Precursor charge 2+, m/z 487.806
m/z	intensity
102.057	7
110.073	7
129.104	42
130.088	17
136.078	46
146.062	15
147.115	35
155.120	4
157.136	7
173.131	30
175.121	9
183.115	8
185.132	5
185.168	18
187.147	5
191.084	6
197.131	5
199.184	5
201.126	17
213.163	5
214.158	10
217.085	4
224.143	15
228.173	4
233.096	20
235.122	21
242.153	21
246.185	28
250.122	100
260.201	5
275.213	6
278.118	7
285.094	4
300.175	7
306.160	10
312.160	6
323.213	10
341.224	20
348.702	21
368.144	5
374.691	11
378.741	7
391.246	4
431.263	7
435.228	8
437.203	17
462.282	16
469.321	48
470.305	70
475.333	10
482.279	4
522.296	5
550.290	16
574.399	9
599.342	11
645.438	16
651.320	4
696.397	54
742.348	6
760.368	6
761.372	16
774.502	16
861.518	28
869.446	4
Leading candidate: LSEAVSLKK (prob. 0.99)
PTMs: none | Chemical formula: C43H79N11O14 | Calculated mass: 973.5808 Da | Backbone bonds with an ion: 7 of 8 | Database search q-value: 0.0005 | Observed mass: 973.597 Da
Annotation: 147.115 [y1]; 275.213 [y2]; 475.333 [y4]; 574.399 [y5]; 645.438 [y6]; 861.518 [y8]; 431.263 [y8++]; 201.126 [b2]; 129.104 [y1-H2O]; 130.088 [y1-NH3]; 378.741 [y7-H2O++]; 183.115 [b2-H2O]; 312.160 [b3-H2O]; 173.131 [a2]; 102.057 [imm(E)]

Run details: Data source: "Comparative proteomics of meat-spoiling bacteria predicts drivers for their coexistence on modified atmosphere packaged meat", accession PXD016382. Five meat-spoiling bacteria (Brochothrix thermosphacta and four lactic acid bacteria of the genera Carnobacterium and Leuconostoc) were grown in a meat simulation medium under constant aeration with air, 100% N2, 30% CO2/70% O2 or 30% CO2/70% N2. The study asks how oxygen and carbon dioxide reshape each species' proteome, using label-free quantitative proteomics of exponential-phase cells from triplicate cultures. Conditions of this sample: material: bacterial cells; medium: meat simulation medium; time: exponential growth phase. The digest was prepared with trypsin. MS/MS on Q Exactive HF-X, fragmentation by HCD.